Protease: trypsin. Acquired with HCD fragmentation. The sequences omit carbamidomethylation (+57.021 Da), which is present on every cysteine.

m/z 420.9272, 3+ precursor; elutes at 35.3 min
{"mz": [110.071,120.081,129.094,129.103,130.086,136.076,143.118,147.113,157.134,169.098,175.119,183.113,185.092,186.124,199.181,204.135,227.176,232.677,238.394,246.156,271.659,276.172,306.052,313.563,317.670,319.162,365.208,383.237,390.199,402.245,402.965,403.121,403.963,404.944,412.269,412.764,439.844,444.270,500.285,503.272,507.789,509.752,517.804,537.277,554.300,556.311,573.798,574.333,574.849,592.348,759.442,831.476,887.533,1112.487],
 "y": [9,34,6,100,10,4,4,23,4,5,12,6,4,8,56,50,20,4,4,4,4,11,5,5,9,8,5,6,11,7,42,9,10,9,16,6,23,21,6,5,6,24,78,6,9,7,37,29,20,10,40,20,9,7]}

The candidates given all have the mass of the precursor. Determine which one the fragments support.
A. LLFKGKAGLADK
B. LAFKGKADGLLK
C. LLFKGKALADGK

Result: C, LLFKGKALADGK.

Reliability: 0.99
Annotation: 120.081 (immonium F) | 129.103 (y1-H2O) | 130.086 (y1-NH3) | 147.113 (y1) | 186.124 (y2-H2O) | 199.181 (a2) | 204.135 (y2) | 227.176 (b2) | 276.172 (FK internal) | 319.162 (y3) | 390.199 (y4) | 444.270 (y9²⁺) | 517.804 (y10²⁺) | 556.311 (y6-H2O) | 759.442 (y8) | 887.533 (y9)